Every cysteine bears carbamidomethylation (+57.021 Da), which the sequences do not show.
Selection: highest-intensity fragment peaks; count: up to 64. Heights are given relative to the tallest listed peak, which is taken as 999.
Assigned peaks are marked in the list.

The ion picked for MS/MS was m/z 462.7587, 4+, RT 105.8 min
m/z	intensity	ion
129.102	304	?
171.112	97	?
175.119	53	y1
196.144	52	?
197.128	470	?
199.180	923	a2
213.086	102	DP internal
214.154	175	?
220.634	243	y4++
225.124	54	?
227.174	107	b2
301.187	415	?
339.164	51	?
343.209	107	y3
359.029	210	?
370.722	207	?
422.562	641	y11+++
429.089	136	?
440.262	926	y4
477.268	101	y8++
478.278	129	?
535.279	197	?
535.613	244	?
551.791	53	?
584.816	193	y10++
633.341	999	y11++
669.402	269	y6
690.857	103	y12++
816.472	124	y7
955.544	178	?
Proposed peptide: LIQIDPSQHFTKPPAR (confidence 50%); LIQLDPSQHFTKPPAR (confidence 50%)
Precursor neutral mass: 1847.006 Da

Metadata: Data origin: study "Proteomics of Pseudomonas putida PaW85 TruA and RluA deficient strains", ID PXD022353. The sample material stems from Pseudomonas putida KT2440. enzyme=trypsin. Recorded on LTQ Orbitrap XL.